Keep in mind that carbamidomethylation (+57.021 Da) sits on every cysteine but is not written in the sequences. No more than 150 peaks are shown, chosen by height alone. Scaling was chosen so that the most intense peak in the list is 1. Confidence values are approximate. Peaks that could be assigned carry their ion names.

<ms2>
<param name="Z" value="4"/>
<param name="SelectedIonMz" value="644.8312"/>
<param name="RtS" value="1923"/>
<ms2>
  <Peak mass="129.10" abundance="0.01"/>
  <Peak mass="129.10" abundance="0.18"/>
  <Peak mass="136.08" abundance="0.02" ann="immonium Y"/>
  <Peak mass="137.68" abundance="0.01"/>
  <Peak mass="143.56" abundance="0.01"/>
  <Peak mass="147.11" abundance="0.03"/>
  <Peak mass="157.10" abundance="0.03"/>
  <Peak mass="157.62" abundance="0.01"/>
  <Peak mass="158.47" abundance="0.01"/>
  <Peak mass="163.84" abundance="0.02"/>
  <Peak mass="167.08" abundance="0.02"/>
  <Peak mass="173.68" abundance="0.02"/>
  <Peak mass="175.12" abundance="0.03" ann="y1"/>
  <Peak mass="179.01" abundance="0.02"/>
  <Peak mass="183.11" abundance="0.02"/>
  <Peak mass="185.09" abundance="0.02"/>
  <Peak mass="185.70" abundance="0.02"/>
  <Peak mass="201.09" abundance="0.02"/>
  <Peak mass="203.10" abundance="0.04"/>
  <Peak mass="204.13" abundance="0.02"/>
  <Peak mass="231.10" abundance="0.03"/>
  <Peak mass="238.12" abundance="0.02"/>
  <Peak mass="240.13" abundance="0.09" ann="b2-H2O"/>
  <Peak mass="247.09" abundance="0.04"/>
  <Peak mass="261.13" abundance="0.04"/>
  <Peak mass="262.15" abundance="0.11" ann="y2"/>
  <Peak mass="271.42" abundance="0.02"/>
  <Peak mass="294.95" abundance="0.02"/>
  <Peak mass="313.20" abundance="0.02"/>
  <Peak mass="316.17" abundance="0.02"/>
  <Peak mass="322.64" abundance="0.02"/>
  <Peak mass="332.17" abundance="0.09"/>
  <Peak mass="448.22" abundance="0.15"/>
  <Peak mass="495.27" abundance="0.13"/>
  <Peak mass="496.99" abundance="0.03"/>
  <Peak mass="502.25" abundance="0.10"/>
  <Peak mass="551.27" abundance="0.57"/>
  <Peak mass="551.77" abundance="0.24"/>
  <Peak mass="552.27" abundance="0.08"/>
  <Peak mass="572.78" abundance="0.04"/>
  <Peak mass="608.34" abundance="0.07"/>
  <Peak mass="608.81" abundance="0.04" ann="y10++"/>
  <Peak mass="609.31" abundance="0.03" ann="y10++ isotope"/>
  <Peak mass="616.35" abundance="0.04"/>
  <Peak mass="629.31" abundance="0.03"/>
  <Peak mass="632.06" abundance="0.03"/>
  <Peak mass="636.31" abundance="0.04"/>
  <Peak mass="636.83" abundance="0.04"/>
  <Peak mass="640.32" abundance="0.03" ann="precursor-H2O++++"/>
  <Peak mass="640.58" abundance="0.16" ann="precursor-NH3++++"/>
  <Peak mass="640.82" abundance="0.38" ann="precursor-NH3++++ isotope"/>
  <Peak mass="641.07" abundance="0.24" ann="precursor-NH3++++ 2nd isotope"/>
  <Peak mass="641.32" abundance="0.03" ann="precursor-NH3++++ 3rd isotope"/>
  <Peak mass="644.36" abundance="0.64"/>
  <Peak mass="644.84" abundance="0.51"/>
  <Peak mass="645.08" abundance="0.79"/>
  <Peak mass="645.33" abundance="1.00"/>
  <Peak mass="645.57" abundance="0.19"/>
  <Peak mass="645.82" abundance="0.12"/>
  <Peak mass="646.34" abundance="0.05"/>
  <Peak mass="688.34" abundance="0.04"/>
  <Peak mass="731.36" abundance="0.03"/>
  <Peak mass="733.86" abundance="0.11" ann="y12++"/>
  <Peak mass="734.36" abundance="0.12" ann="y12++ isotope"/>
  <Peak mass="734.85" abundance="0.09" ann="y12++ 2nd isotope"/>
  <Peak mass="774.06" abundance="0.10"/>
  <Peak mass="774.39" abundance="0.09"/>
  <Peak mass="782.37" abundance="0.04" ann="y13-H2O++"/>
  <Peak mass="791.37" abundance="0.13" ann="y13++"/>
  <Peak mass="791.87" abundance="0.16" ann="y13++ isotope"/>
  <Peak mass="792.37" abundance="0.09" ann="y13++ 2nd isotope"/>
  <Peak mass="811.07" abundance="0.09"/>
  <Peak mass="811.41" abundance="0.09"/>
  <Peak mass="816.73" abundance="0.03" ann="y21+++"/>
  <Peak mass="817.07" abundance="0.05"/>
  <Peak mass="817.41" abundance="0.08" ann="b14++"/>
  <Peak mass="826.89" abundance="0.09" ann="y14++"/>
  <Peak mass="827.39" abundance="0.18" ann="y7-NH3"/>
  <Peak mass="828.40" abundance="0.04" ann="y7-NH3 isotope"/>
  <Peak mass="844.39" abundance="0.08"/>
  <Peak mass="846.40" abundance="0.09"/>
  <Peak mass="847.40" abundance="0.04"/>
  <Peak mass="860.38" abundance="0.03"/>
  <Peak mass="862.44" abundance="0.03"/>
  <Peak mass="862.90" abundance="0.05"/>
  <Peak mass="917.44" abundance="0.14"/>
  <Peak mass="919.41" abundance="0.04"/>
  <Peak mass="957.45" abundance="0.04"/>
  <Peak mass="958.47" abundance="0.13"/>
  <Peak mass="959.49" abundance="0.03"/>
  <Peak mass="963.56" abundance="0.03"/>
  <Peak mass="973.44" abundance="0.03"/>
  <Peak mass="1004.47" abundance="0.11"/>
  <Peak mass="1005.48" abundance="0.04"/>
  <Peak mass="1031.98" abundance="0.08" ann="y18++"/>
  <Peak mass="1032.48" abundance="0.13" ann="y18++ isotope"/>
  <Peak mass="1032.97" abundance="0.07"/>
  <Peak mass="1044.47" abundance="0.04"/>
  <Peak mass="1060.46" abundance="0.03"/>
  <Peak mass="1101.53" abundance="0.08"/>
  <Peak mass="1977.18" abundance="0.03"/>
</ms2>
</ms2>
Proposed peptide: KEKKPQNAADSYSWVPERAESR (confidence 0.90)
Modified residues: none
Chemical formula: C111H174N34O37
Monoisotopic mass: 2575.2779 Da
Error: +6.9 ppm
Matched intensity: 26%
Precursor neutral mass: 2575.296 Da
Residues whose order the peaks leave open: E2-K4, P5-A8, S11-Y12, S13-W14, V15-E20

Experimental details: The sample under study is from Homo sapiens. For digestion, trypsin was used. Fragmentation: HCD.